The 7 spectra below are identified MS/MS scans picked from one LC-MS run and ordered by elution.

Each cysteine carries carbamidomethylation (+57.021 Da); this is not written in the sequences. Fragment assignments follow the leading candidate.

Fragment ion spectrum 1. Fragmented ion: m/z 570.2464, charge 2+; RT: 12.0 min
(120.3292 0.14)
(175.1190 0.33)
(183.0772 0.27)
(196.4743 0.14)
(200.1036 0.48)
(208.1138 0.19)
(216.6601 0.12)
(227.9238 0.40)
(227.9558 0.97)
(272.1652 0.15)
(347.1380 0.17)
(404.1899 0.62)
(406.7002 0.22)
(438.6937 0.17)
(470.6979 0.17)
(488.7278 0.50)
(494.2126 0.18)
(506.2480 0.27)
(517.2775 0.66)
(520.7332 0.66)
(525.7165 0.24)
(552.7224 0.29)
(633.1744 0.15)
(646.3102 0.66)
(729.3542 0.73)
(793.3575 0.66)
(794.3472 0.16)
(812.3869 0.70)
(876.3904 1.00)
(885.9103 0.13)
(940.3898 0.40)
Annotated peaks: y1 +R = 175.12, y3 +ND = 404.19, y4 +L = 517.28, y5 +E = 646.31, y6 +M[Oxidation] = 793.36, y7 +M[Oxidation] = 940.39, y7++ = 470.70, b2 +AQ = 200.10, b3 +M[Oxidation] = 347.14, y6-CH4SO = 729.35, y7-CH4SO = 876.39, y8-H2O++ = 525.72, b2-NH3 = 183.08
Candidate: AQM[Oxidation]M[Oxidation]ELNDR, firm, 99%

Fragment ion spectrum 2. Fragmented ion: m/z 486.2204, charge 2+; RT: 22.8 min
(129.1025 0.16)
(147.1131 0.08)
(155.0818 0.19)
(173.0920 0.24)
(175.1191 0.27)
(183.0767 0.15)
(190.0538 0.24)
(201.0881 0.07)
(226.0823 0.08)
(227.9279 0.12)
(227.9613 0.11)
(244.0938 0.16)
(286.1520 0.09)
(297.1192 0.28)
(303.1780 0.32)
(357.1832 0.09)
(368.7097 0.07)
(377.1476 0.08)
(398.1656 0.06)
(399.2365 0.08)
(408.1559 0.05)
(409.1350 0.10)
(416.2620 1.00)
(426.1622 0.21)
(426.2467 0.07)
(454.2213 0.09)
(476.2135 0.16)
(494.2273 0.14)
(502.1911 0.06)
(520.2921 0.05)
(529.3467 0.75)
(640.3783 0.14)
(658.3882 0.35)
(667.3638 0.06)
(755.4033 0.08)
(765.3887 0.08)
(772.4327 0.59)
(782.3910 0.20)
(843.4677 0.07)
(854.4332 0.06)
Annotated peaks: y1 +K = 147.11, y4 +NMK = 520.29, y5 +F = 667.36, y6 +D = 782.39, b1 +[Acetyl]-M[Oxidation] = 190.05, y1-H2O = 129.10, b4-CH4SO = 502.19, parent-CH4SO++ = 454.22
Candidate: [Acetyl]-M[Oxidation]DFNMKK, good, 90%
Likely also present: EANEILQR, 2+, precursor 486.76. Ions: y1 = 175.12, b2 = 201.09, y2 = 303.18, y3 = 416.26, y4 = 529.35, y5 = 658.39, y6 = 772.43, y7 = 843.47

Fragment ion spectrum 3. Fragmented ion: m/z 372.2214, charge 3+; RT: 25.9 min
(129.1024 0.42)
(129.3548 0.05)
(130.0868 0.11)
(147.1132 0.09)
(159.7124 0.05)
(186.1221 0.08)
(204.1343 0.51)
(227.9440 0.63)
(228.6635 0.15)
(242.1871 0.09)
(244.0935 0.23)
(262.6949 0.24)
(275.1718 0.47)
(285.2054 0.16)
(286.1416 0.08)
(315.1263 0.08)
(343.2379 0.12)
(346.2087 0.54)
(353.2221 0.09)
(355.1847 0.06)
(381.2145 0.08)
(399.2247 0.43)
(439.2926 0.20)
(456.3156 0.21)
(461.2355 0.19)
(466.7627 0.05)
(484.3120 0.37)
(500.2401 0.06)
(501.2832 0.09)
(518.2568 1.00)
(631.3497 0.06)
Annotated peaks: y1 +K = 147.11, y2 +G = 204.13, y3 +A = 275.17, y4 +A = 346.21, y5 +D = 461.24, y6 +G = 518.26, y10++ = 501.28, b2 +LK = 242.19, b4 +EL = 484.31, y1-H2O = 129.10, y1-NH3 = 130.09, y2-H2O = 186.12, y6-H2O = 500.24, b3-H2O = 353.22, a3 = 343.24, a4 = 456.32, internal GDA = 244.09, internal IGD = 286.14, internal LIGD = 399.22
Candidate: LKELIGDAAGK, firm, 99%

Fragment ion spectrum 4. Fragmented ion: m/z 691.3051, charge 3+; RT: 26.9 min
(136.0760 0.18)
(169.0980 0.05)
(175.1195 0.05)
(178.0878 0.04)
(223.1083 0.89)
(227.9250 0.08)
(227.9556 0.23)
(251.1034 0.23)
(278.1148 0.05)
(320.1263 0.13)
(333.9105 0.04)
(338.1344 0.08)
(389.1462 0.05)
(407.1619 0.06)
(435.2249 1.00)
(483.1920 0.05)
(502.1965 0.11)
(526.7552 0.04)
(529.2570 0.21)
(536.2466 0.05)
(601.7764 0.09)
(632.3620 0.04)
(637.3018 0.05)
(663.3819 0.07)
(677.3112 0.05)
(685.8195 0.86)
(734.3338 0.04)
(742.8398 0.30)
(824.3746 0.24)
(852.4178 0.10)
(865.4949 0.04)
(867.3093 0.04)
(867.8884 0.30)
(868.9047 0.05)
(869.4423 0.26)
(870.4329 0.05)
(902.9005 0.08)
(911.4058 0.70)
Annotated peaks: y1 +R = 175.12, y4 +PPC = 529.26, y7 +PSR = 869.44, y7++ = 435.22, y10++ +MSD = 601.78, y12++ +PA = 685.82, y13++ +N = 742.84, y14++ +Y = 824.37, y15++ +S = 867.89, y16++ +S = 911.41, b2 +SY = 251.10, b3 +S = 338.13, y7-NH3 = 852.42, y12-NH3++ = 677.31, y13-NH3++ = 734.33, y16-NH3++ = 902.90, b3-H2O = 320.13, a2 = 223.11, internal PA = 169.10, internal YN = 278.11, internal PAMSD = 502.20, imm(Y) = 136.08
Candidate: SYSSYNPAMSDPSRPPCR, firm, 99%

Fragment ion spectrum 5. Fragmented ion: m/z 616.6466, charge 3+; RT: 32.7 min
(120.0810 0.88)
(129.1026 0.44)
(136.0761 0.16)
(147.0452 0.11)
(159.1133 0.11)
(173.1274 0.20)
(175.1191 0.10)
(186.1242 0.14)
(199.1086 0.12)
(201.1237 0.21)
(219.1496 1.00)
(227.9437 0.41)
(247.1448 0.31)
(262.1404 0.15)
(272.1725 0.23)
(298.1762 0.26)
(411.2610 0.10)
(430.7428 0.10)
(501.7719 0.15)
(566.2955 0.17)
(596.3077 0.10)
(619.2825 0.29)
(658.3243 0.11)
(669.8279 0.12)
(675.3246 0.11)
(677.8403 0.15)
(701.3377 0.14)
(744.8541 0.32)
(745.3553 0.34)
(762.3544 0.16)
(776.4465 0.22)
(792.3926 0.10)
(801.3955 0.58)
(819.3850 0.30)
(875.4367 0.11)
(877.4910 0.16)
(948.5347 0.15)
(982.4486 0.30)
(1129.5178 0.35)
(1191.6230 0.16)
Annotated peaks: y2 +DK = 262.14, y7 = 819.39, y8 +Y = 982.45, y9 +F = 1129.52, y12++ +SGK = 701.34, y13++ +S = 744.85, y14++ +L = 801.40, b2 +FV = 247.14, y1-H2O = 129.10, y14-H2O++ = 792.39, a2 = 219.15, internal LS-CO = 173.13, internal GK = 186.12, internal LS = 201.12, imm(F) = 120.08, imm(Y) = 136.08, y13++ isotope = 745.36
Candidate: FVLSSGKFYGDQEKDK, firm, 99%

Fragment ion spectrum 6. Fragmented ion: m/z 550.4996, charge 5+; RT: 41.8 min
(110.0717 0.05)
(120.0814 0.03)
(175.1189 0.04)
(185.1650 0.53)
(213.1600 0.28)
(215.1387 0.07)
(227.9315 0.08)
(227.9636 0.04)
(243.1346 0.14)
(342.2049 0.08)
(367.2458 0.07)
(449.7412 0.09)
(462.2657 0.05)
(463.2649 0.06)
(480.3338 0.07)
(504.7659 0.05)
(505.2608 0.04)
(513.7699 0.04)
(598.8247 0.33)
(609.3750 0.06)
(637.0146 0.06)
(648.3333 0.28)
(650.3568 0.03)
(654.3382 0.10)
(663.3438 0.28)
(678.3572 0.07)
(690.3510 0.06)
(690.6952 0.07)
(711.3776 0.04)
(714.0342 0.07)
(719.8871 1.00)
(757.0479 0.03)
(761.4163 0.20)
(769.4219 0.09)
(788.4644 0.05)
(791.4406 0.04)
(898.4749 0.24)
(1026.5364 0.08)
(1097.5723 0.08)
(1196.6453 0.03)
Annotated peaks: y1 +R = 175.12, y7 = 788.46, y8++ +H = 463.26, y17+++ = 637.01, y18+++ +C = 690.35, y19+++ +A = 714.03, y20+++ +E = 757.05, b3 +RPL = 367.25, b4 +L = 480.33, b5 +E = 609.38, b11++ = 663.34, b17+++ = 654.34, imm(H) = 110.07
Candidate: RPLLEACDTLRQDLAAHGISIKDR, good, 90%
Likely also present: LVLEVAQHLGESTVR, 3+, precursor 550.98. Ions: b2 = 213.16, y4 = 462.27, y6 = 648.33, y7 = 761.42, y8 = 898.47, y9 = 1026.54, y10 = 1097.57, y11 = 1196.65

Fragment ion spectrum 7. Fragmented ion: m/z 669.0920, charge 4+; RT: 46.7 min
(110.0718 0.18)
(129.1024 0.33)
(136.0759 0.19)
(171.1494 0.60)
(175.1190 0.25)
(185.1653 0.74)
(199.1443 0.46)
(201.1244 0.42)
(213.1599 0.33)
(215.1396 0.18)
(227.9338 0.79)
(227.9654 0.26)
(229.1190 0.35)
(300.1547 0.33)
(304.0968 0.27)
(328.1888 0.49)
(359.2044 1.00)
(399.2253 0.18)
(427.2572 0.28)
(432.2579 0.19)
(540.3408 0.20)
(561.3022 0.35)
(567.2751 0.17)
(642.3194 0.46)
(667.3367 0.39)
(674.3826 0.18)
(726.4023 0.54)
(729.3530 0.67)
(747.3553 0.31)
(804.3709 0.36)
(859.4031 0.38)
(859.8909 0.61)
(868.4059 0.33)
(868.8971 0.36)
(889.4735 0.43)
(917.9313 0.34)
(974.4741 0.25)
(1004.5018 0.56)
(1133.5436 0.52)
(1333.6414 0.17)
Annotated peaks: y1 +R = 175.12, y3 +KE = 432.26, y4 +E = 561.30, y5 +I = 674.38, y7 +SQ = 889.47, y8 +D = 1004.50, y9 +E = 1133.54, y9++ = 567.28, y11 +SL = 1333.64, y11++ = 667.34, y12++ +C = 747.36, y13++ +N = 804.37, y14++ +Q = 868.41, y15++ +V = 917.93, y16++ +I = 974.47, b2 +VV = 199.14, b3 +E = 328.19, b4 +V = 427.26, b5 +L = 540.34, b7 +AD = 726.40, y14-H2O++ = 859.40, y14-NH3++ = 859.89, a2 = 171.15, internal VL-CO = 185.17, internal SL = 201.12, internal VL = 213.16, internal VE = 229.12, internal LAD = 300.15, internal VLAD = 399.23
Candidate: VVEVLADIVQNCSLEDSQIEKER, firm, 99%
Source protein: Cytochrome b-c1 complex subunit 1, mitochondrial (LOC101719627, G5AVL7)

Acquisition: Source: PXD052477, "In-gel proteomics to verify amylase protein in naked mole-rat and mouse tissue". Species listed for the study: Mus musculus and Heterocephalus glaber. The study asks how naked mole-rat hearts handle glycogen under anoxia and whether amylase protein is present in naked mole-rat and mouse organs. Heart, liver and brain homogenates from both species were separated by SDS-PAGE, and bands in the expected amylase size ranges were excised and analysed by proteomics to verify amylase. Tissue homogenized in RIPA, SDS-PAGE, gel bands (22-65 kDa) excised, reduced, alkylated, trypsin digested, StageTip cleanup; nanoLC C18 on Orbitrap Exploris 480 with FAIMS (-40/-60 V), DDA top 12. Conditions of this sample: extract: in-gel tryptic digest. Digestion: trypsin. The measurements used Orbitrap Exploris 480 as the mass spectrometer and HCD for fragmentation.